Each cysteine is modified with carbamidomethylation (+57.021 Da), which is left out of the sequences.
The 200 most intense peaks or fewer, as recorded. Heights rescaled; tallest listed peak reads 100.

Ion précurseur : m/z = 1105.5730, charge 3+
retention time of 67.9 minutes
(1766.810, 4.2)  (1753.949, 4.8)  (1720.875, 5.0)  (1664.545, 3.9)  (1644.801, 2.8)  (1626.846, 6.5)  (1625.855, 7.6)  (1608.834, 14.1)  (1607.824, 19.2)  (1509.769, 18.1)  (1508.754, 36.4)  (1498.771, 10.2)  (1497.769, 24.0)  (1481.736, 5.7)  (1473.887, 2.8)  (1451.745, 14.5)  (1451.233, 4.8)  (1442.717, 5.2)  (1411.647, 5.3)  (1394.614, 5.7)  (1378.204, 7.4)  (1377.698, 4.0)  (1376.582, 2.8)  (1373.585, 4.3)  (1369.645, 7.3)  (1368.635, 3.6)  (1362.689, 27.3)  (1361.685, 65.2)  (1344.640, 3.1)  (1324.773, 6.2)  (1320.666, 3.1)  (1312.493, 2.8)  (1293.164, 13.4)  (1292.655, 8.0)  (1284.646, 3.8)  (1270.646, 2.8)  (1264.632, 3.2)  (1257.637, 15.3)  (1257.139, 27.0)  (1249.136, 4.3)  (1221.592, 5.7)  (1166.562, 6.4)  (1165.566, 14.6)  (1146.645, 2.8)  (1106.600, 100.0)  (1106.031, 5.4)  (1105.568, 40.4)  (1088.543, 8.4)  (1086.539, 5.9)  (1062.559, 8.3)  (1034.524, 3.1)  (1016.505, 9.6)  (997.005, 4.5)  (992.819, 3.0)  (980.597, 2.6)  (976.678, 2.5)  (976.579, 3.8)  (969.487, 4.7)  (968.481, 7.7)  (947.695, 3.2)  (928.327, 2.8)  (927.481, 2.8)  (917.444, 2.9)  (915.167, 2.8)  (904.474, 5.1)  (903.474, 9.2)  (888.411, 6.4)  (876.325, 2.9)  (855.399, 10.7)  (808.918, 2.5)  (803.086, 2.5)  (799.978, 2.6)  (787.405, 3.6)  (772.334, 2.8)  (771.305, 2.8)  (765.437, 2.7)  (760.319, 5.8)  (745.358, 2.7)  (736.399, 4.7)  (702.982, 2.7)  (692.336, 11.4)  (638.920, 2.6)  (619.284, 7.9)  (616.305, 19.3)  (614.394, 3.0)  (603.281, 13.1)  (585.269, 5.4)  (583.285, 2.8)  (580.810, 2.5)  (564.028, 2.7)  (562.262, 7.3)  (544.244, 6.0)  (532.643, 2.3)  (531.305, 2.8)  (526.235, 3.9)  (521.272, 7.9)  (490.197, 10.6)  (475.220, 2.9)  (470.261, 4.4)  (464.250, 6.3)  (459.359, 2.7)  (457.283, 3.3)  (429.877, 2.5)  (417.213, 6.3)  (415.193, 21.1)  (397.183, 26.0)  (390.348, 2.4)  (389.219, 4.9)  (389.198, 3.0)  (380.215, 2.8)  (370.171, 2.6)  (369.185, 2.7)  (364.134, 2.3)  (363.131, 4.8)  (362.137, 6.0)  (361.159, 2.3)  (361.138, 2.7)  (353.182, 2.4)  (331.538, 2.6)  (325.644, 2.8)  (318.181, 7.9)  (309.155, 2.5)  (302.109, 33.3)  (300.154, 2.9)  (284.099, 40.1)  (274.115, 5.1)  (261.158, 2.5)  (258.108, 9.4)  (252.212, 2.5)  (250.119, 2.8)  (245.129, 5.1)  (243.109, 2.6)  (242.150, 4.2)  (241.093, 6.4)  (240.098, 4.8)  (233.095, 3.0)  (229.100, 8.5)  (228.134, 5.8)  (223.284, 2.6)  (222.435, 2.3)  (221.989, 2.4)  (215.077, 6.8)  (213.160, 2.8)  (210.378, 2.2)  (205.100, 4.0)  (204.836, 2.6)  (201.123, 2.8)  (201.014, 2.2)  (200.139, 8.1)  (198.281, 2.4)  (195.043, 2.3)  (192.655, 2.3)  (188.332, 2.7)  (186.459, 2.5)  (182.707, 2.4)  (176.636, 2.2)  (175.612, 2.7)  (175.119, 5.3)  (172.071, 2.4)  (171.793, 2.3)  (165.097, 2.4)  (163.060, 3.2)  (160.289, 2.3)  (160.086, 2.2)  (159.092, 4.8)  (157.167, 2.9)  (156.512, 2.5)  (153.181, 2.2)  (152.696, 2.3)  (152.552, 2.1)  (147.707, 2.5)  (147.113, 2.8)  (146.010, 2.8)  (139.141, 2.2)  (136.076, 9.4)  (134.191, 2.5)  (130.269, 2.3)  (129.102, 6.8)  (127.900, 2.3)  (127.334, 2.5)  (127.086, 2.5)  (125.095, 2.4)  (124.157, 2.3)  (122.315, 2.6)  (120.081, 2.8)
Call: (+42.01)-GNSIFGLAPMLSDTDKKPFTAILYGNGPGYK (confidence 90%)
PTMs: acetylation on the N-terminus; Chemical formula: C152H232N36O45S; Monoisotopic mass: 3313.6693 Da; Share of listed intensity explained: 23%; Bond coverage: 14 of 30; Protein match: Alkaline phosphatase, tissue-nonspecific isozyme (ALPL, P05186); Location: 392-422; Organism: Homo sapiens; Neutral mass: 3313.697 Da; Residues whose order the peaks leave open: G1-I4, G6-L7, P9-L11, S12-D15, P18-I22, G25-N26, P28-Y30
Ion assignments:
| m/z | ion |
|---|---|
| 120.081 | imm(F) |
| 129.102 | y1-H2O |
| 136.076 | imm(Y) |
| 147.113 | y1 |
| 464.250 | y4 |
| 521.272 | y5 |
| 544.244 | b5-NH3 |
| 692.336 | y7 |
| 855.399 | y8 |
| 968.481 | y9 |
| 969.487 | y9 13C |
| 1034.524 | y19-NH3^2+ |
| 1086.539 | y20^2+ |
| 1105.568 | parent^3+ |
| 1165.566 | b22-NH3^2+ |
| 1257.139 | y23^2+ |
| 1257.637 | y23^2+ 13C |
| 1292.655 | y24^2+ |
| 1293.164 | y24^2+ 13C |
| 1377.698 | y26^2+ |
| 1378.204 | y26^2+ 13C |
| 1442.717 | y27-NH3^2+ |
| 1451.233 | y27^2+ |
| 1451.745 | y27^2+ 13C |
| 1497.769 | y14 |
| 1498.771 | y14 13C |
| 1625.855 | y15 |
| 1626.846 | y15 13C |
| 1753.949 | y16 |

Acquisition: Origin (species): Homo sapiens. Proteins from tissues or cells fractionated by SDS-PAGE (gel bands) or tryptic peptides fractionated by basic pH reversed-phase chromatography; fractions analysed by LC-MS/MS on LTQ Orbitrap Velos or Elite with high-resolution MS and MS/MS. Conditions of this sample: clinical group: histologically normal; time: fetal; material: testis; extract: basic reversed-phase peptide fractionation; method: basic reversed-phase fractionation, LTQ Orbitrap Elite; fraction: 02. Enzymatic digestion was performed using trypsin. These are HCD spectra.